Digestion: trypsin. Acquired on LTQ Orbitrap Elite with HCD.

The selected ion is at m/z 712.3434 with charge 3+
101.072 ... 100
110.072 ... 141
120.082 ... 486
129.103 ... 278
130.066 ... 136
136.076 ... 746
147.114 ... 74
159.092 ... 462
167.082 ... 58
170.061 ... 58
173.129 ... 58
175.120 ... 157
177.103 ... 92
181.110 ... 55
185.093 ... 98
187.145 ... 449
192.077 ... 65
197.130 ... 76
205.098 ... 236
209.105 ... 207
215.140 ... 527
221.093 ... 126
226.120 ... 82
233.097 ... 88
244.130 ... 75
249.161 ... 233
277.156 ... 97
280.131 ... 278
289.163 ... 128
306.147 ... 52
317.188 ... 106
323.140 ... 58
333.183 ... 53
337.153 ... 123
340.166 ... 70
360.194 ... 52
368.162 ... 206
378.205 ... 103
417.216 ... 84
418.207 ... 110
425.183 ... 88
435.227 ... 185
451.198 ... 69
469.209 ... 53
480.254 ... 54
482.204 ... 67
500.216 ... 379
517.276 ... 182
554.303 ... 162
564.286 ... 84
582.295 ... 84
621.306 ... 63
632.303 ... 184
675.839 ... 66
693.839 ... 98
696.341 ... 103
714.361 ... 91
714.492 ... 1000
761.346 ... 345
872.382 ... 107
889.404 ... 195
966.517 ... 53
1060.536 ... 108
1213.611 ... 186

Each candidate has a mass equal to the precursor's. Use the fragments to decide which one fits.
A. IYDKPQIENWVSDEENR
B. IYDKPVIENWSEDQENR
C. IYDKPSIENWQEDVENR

IYDKPSIENWQEDVENR, choice C. Number of matched b and y ions: 4 for A, 4 for B and 9 for C.

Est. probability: 0.99
Annotation: 101.072 imm Q, 136.076 imm Y, 159.092 imm W, 175.120 y1, 249.161 a2, 277.156 b2, 289.163 y2, 418.207 y3, 517.276 y4, 632.303 y5, 761.346 y6, 872.382 y7-17, 889.404 y7, 1060.536 b9